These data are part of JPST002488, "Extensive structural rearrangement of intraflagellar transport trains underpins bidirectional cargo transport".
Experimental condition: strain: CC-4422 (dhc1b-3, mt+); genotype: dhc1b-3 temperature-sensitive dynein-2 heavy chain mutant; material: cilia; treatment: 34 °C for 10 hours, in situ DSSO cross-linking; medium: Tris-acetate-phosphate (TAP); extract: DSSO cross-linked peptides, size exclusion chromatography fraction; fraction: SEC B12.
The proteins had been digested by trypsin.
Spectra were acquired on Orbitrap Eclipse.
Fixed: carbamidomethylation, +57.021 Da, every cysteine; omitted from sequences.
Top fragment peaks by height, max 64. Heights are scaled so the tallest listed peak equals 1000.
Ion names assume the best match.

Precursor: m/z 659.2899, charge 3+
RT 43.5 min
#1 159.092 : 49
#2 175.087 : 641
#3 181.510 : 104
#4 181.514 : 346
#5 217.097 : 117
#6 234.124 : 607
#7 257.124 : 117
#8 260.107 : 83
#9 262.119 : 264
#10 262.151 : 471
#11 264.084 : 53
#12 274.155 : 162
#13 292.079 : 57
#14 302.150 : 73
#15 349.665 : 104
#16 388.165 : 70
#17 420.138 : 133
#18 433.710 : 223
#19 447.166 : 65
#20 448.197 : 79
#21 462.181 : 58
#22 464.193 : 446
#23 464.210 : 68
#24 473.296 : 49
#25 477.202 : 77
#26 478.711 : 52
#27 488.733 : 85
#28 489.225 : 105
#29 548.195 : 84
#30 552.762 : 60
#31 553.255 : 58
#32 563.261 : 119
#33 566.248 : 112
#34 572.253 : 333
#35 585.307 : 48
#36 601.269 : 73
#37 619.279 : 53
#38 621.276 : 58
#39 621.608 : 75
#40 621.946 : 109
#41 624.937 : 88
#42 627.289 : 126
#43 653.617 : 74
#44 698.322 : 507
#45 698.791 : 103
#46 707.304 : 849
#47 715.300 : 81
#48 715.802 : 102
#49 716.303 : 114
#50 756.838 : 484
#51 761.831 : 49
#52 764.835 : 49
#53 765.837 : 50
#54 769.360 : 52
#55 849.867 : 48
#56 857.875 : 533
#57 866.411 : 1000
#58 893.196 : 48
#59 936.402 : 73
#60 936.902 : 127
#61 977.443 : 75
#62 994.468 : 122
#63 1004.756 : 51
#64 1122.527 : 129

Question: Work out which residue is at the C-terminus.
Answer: That is arginine (R).

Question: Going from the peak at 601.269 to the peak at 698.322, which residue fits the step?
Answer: Gap 97.053: proline (P), residue mass 97.053.

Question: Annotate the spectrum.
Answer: y2 = 262.151; y4 = 464.210; y5 = 601.269; y6 = 698.322; y6^2+ = 349.665; y7 = 769.360; y8 = 866.411; y8^2+ = 433.710; y9 = 994.468; y10 = 1122.527; y11^2+ = 627.289; y12^2+ = 707.304; y14^3+ = 572.253; y15^3+ = 621.276; b2 = 262.119; b3 = 464.193; b4 = 563.261; y9-NH3 = 977.443; y9-H2O^2+ = 488.733; y9-NH3^2+ = 489.225; y10-H2O^2+ = 552.762; y10-NH3^2+ = 553.255; y12-NH3^2+ = 698.791; b3-NH3 = 447.166; a2 = 234.124; prec-NH3^3+ = 653.617; int(QQ) = 257.124; int(VC) = 260.107; int(CM-CO) = 264.084; int(W(+15.99)V-CO) = 274.155; int(CM) = 292.079; int(W(+15.99)V) = 302.150; int(MQQ) = 388.165; int(CMQ) = 420.138; int(W(+15.99)VC) = 462.181; int(CMQQ) = 548.195; imm(W) = 159.092; y15^3+ isotope = 621.608; y15^3+ 2nd isotope = 621.946

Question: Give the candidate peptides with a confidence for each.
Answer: NFW(+15.99)VCMQQPAPHSDSR
Match confidence: 0.98
Alternatives: none